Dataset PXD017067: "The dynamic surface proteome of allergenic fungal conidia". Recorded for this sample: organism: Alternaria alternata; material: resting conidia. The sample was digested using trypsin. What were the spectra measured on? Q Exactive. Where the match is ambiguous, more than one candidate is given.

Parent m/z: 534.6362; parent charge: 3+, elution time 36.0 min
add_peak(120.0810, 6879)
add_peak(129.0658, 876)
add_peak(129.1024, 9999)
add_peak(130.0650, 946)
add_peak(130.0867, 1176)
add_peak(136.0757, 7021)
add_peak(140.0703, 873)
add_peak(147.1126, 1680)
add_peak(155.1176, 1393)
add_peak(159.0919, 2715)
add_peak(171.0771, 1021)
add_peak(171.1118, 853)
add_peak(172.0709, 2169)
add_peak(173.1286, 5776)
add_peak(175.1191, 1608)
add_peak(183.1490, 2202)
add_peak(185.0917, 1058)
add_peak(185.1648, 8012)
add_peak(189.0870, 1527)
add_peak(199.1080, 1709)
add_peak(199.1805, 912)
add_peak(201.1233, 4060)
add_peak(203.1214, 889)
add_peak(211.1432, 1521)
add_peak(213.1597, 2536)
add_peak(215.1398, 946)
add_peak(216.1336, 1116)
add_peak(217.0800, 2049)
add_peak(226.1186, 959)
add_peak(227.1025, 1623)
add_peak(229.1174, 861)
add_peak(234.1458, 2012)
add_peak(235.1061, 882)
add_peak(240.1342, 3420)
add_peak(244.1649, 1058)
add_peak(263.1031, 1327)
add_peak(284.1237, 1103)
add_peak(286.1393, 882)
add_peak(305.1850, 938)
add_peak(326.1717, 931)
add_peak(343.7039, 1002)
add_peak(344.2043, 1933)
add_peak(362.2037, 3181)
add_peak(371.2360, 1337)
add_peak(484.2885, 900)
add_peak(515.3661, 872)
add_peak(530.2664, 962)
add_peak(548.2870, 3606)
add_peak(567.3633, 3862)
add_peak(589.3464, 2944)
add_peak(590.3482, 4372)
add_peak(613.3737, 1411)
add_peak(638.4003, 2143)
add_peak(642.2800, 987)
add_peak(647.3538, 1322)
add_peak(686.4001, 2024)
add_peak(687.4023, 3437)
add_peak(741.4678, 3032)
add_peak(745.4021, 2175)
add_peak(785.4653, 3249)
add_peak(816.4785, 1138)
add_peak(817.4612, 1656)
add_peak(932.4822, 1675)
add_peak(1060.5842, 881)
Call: VLSIEKDGLVWGASK (99%)
Mass error: +2.7 ppm | Bonds covered: 10 of 14 | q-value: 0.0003 | Peptide ends: one end was not made by the enzyme | Residues the ladder does not order: V1-L2, S3-E5, G8-L9
Annotated peaks: y1 at 147.1126; y2 at 234.1458; y3 at 305.1850; y4 at 362.2037; y5 at 548.2870; y6 at 647.3538; y8 at 817.4612; y9 at 932.4822; y10 at 1060.5842; b2 at 213.1597; y1-H2O at 129.1024; y1-NH3 at 130.0867; y2-H2O at 216.1336; y5-H2O at 530.2664; a2 at 185.1648; internal DGL at 286.1393; immonium W at 159.0919